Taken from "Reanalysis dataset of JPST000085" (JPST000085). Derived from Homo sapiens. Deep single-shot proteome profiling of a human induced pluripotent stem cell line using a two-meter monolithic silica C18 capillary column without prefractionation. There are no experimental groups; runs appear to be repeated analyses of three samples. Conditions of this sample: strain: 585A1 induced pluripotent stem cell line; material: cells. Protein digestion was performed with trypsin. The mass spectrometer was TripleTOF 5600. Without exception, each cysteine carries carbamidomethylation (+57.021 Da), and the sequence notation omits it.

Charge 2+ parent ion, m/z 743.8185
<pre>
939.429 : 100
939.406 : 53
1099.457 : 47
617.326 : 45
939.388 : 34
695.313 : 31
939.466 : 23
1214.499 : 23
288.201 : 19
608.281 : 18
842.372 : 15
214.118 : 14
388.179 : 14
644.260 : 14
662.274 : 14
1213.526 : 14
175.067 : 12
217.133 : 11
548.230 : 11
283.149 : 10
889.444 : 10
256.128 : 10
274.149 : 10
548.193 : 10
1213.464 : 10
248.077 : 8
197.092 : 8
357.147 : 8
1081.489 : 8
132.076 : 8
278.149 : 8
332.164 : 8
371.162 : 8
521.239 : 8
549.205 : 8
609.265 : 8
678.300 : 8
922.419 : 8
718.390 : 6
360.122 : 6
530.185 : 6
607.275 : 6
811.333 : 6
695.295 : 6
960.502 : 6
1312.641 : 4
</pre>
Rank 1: SSVNCPFSSQDMK, almost certain, 99%
Modifications: only the fixed ones
Precursor error: -0.2 ppm
Backbone bonds with an ion: 7 of 12
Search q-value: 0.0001
Organism: Homo sapiens
Interpreted peaks:
256.13 b3-H2O
278.15 y2
371.16 b4-NH3
388.18 b4
521.24 y4
608.28 y5
662.27 int PFSSQD
695.30 y6
842.37 y7
939.43 y8
1099.46 y9